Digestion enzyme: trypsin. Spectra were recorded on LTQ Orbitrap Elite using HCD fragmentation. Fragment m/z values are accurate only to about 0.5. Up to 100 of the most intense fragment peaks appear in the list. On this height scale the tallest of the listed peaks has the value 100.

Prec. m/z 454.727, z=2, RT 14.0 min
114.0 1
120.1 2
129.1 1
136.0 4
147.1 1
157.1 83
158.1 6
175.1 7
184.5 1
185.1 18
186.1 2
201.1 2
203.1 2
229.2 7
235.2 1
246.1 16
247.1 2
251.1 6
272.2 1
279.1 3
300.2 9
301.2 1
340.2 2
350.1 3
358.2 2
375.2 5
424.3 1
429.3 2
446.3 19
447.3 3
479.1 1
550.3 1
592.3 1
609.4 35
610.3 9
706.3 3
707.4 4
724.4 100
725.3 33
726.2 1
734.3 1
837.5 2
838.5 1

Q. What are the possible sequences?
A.
1. AIDEGFTR, confident

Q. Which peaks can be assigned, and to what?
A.
y1 +R	175.1
y5	609.4
y6 +D	724.4
b2 +AI	185.1
b3 +D	300.2
b7	734.3
y6-17	707.4
a2	157.1
y5 isotope	610.3
y6 isotope	725.3

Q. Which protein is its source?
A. Aminotransferase (aspB, Q725H3, Nitratidesulfovibrio vulgaris), residues 55 to 62.